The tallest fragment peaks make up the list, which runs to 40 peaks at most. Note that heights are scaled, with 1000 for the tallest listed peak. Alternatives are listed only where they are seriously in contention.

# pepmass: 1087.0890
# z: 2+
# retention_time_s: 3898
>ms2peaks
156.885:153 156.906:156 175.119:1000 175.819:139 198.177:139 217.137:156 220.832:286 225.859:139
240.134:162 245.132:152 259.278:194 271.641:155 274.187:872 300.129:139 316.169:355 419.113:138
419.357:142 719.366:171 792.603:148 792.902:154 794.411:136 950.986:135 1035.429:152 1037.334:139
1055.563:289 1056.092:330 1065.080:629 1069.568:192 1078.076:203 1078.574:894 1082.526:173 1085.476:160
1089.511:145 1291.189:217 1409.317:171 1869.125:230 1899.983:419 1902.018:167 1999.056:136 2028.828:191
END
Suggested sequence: MLAITANTLRQQLTNTEVR - 90%
Modifications: none
Theoretical neutral mass: 2172.1685 Da
Error: -2.3 ppm
Share of listed intensity explained: 43%
Cleavages seen: 5 of 18
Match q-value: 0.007
Protein's organism: Homo sapiens
Order not shown by the fragments: M1-L2, I4-L13, T14-E17
Identified fragments: 175.119 [y1] | 217.137 [a2] | 245.132 [b2] | 274.187 [y2] | 316.169 [b3] | 719.366 [y6] | 1078.076 [parent-H2O++] | 1078.574 [parent-NH3++] | 1899.983 [b17] | 1999.056 [b18]

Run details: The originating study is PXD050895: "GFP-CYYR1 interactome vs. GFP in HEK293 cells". Taxon: Homo sapiens. Recorded for this sample: strain: HEK293; material: cell lysate; extract: GFP-Trap affinity pull-down. Protease for the digest: trypsin. Spectra were recorded on Q Exactive HF-X using HCD fragmentation.